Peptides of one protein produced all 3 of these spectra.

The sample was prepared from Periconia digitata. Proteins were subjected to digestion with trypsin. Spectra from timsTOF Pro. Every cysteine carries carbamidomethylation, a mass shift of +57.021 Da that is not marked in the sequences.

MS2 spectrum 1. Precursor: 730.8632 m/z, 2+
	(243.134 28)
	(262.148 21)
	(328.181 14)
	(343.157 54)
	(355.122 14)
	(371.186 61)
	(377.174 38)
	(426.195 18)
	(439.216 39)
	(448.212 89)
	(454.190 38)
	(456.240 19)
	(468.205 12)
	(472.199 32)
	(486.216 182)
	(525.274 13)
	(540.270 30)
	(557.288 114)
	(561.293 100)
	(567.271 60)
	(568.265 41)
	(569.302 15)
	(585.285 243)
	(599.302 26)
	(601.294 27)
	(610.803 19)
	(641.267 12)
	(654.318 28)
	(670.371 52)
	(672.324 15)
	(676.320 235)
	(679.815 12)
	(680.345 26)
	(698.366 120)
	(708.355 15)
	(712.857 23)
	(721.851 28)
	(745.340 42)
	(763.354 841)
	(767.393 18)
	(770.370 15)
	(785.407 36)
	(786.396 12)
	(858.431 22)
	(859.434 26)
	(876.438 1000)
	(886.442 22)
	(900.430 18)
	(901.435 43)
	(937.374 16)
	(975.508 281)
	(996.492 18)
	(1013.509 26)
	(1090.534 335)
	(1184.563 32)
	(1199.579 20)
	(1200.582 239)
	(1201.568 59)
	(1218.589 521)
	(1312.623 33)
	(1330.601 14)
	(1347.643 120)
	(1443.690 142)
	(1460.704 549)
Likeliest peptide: LEQDVLSDIADSR 99%
Fragment matches:
y8	876.438
y7	763.354
y11	1218.589
y10	1090.534
y9	975.508
b5	585.285
y11-H2O	1200.582
y6	676.320
b4	486.216
b6	698.366
y12	1347.643
a5	557.288
y5	561.293
y4	448.212
b3	371.186
b5-H2O	567.271
y11-NH3	1201.568
int. QDV	343.157
a6	670.371
y7-H2O	745.340
b5-NH3	568.265
y3	377.174
b7	785.407
int. EQDV	472.199
precursor-H2O++	721.851
b2	243.134
y11-NH3++	601.294
b9	1013.509
b6-H2O	680.345
y8-H2O	858.431
y2	262.148
b11	1199.579
int. QDVL	456.240
b9-NH3	996.492
b7-H2O	767.393
b8	900.430
y12-NH3	1330.601
b4-H2O	468.205

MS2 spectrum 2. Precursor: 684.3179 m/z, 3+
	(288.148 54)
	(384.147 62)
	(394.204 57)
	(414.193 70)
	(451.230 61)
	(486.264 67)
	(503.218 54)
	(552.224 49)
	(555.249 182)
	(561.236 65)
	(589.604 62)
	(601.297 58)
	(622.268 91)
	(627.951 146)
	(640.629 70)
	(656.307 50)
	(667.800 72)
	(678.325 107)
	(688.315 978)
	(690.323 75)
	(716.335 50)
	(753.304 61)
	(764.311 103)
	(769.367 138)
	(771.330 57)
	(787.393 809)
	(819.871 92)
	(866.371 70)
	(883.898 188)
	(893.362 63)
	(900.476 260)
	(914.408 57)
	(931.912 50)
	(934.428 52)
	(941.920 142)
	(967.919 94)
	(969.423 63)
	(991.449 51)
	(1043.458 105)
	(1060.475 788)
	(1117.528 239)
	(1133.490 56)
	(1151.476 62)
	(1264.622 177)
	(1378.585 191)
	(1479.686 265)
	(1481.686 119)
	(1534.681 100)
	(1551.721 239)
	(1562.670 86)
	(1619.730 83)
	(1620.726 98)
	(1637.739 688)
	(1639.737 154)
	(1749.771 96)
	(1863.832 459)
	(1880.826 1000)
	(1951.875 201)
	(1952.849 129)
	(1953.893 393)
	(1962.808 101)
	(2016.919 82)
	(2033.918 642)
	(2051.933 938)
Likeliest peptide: VANESATNFGCIVSDTHTK 99%
Fragment matches:
y17	1880.826
y6	688.315
y7	787.393
y15	1637.739
y17-NH3	1863.832
y13	1479.686
y8	900.476
y10	1117.528
y18	1951.875
y16++	883.898
b6-NH3	555.249
y11	1264.622
precursor-H2O+++	678.325
y15-NH3	1620.726
y16-NH3	1749.771
y18-NH3++	967.919
y15-H2O	1619.730
b4	414.193
y4	486.264
b11	1151.476
y16+++	589.604
y5	601.297
y7++	394.204
b11-H2O	1133.490
b9	934.428
b10	991.449
y17-H2O++	931.912

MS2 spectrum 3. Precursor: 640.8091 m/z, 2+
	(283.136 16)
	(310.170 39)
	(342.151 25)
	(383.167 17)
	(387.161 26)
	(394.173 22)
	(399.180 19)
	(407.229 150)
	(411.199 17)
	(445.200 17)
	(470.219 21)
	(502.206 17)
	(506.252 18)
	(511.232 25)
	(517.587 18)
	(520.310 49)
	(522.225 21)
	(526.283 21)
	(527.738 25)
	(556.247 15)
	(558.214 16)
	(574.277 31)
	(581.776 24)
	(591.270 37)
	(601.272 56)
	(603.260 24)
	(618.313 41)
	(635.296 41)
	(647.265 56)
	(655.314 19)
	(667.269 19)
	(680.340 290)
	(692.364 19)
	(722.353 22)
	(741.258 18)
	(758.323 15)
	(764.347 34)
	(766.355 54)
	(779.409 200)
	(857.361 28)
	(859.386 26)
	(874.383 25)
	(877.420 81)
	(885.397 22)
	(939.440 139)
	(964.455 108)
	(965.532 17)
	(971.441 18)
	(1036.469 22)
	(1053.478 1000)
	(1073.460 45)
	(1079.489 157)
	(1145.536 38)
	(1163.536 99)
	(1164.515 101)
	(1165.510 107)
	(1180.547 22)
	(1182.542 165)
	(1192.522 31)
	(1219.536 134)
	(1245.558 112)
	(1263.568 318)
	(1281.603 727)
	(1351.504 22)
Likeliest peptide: VQNCVCLPYK 99%
Fragment matches:
y8	1053.478
y5	680.340
y6	779.409
y3	407.229
y7	939.440
y9-NH3 M+1	1165.510
y9-NH3	1164.515
b5	601.272
y4	520.310
y2	310.170
y9++	591.270
b7-NH3	857.361
b7	874.383
y8-NH3	1036.469
y7++	470.219
b8	971.441
b4	502.206

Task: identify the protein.
Mannose-1-phosphate guanyltransferase (PDIGIT_LOCUS3410, A0A9W4U8L5).

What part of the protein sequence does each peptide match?
VANESATNFGCIVSDTHTK (232-250), LEQDVLSDIADSR (327-339), VQNCVCLPYK (494-503).

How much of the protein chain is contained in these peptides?
Sequence coverage: 42/515 residues, 8%.